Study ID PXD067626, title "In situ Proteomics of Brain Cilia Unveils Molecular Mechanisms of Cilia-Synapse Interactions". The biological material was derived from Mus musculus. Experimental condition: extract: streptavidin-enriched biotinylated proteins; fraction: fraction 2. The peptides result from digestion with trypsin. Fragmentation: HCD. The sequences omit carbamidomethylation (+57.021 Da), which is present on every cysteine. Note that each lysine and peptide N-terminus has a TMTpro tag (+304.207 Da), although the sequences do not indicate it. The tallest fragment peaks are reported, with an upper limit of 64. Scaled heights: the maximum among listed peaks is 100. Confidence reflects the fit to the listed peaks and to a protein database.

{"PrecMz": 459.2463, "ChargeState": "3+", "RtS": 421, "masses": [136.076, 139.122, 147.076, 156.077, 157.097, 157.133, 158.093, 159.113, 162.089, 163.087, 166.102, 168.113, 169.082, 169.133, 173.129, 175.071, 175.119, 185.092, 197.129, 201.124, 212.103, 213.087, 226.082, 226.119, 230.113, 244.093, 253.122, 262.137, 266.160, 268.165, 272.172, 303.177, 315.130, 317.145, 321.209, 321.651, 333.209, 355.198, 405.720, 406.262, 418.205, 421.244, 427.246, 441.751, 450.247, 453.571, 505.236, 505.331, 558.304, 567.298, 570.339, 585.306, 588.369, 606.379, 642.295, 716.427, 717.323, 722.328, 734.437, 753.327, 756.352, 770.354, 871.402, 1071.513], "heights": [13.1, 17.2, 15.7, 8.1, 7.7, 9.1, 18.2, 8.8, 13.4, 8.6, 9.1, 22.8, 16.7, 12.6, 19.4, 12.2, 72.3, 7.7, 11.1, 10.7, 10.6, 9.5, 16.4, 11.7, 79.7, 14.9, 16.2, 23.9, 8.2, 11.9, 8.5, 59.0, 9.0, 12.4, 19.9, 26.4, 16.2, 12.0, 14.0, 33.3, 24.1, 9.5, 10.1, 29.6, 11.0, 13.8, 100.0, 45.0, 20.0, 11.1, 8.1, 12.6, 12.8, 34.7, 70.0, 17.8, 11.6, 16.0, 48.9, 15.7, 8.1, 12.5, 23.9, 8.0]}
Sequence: TVTQHSN[Deamidated]GAR - near certain
Formula: C50[13C]7H95N17[15N]2O20
Theoretical neutral mass: 1374.7176 Da
Precursor error: -0.4 ppm
Intensity explained: 61%
Backbone bonds with an ion: 8 of 9
Neutral mass: 1374.717 Da
Residues whose order the peaks leave open: G8-A9
Fragment assignments: 158.093 y_1-NH3, 173.129 int. VT-CO, 175.119 y_1, 201.124 int. VT, 212.103 int. TQ-H2O, 230.113 int. TQ, 244.093 int. N[Deamidated]GA, 253.122 y_5^2, 303.177 y_3, 321.651 y_6^2, 406.262 b_1, 418.205 y_4, 427.246 b_5-H2O^2, 453.571 precursor-NH3^3, 505.236 y_5, 505.331 b_2, 588.369 b_3-H2O, 606.379 b_3, 642.295 y_6, 716.427 b_4-H2O, 734.437 b_4, 753.327 y_7-NH3, 770.354 y_7, 871.402 y_8